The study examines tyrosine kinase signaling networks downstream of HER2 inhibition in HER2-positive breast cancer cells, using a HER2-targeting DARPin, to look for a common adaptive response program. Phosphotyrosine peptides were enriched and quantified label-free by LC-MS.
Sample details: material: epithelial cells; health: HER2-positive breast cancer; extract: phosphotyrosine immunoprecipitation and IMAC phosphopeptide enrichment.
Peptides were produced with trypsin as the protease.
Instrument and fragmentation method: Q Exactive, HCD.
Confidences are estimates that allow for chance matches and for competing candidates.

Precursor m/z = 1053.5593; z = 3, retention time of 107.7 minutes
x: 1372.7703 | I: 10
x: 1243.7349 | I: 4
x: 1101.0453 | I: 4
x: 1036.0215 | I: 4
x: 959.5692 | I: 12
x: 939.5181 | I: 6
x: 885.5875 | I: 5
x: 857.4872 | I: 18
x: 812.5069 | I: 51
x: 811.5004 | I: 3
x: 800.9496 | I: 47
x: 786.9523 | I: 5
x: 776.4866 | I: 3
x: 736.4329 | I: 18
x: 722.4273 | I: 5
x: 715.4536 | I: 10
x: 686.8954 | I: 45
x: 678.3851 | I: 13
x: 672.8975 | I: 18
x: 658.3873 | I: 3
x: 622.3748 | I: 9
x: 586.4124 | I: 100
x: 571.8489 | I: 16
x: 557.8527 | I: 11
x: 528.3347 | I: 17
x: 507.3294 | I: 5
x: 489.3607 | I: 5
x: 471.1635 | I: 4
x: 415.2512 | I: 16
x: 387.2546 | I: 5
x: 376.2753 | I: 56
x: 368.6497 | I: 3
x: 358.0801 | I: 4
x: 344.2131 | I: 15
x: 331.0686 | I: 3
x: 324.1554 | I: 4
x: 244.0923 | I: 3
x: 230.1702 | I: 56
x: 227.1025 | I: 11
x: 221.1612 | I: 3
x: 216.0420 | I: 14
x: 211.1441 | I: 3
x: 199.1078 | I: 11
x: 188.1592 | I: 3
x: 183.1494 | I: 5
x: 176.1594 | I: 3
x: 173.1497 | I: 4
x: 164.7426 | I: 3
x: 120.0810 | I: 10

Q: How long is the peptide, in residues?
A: 20 amino acid residues.

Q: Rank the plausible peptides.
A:
1. [TMT6plex]-NALK[TMT6plex]QETEVELY[Phospho]NEFPEPIK[TMT6plex] [0.99]

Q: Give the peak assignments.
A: imm(F) (120.0810) | internal-PI-CO (183.1494) | internal-PE-CO (199.1078) | internal-PI (211.1441) | imm(Y(ph)) (216.0420) | internal-PE (227.1025) | cleaved tag (230.1702) | internal-NE (244.0923) | internal-PEP (324.1554) | b1 (344.2131) | internal-Y[Phospho]N (358.0801) | y1 (376.2753) | a2 (387.2546) | b2 (415.2512) | internal-LY[Phospho]N (471.1635) | y2 (489.3607) | b5++ (507.3294) | b3 (528.3347) | b6++ (571.8489) | y3 (586.4124) | b7++ (622.3748) | b8-NH3++ (678.3851) | b8++ (686.8954) | y4 (715.4536) | b9++ (736.4329) | b10++ (800.9496) | y5 (812.5069) | b11++ (857.4872) | b4 (885.5875) | y6 (959.5692) | b13++ (1036.0215) | b7 (1243.7349) | b8 (1372.7703)

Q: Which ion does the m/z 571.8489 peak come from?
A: m/z 571.8489 corresponds to b6++, i.e. the first 6 residues (NALKQE), charge 2+.

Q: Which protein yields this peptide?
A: Ras-related protein Rab-7a (RAB7A, P51149), residues 172 to 191.